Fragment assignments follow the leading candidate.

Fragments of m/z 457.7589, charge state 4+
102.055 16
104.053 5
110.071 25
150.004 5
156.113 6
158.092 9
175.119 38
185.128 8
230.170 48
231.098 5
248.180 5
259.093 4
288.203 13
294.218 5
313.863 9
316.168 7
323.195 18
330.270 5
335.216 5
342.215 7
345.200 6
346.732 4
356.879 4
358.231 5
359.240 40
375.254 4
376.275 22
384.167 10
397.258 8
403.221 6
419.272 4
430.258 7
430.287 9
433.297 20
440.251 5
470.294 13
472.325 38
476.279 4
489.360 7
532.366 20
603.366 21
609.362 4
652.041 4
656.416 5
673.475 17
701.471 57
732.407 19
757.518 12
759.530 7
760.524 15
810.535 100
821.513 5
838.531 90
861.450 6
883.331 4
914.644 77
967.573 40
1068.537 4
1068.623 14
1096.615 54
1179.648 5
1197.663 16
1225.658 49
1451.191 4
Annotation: y1 +R (175.119), y2 +L (288.203), y3 +A (359.240), y4 +L (472.325), y5 +M (603.366), y6 +E (732.407), y7 +E (861.450), b1++ +[+229.1629]-K[+229.1629] (294.218), b2 +N (701.471), b3 +H (838.531), b4 +E (967.573), b4+++ (323.195), b5 +E (1096.615), b6 +E (1225.658), y1-NH3 (158.092), y3-NH3 (342.215), a2 (673.475), a3 (810.535), a5 (1068.623), a6 (1197.663), internal LA (185.128), internal EE-CO (231.098), internal EE (259.093), internal MLA (316.168), E immonium (102.055), M immonium (104.053), H immonium (110.071), tag ion (230.170)
Candidate sequences: {"[+229.1629]-K[+229.1629]NHEEEMLALR": 0.99}
Modifications: a TMT 6/10/11-plex tag on the N-terminus and a TMT 6/10/11-plex tag on K1 | Formula: C73[13C]8H136N20[15N]2O23S | Monoisotopic mass: 1827.0078 Da | Error: -0.7 ppm | Bonds covered: 10 of 10 | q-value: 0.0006 | Residues the ladder does not order: none

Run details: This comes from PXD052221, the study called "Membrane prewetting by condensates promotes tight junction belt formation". Taxon: Canis lupus familiaris. Sample details: strain: MDCK-II. Enzymatic digestion was performed using trypsin. The measurements were made on Orbitrap Fusion Lumos.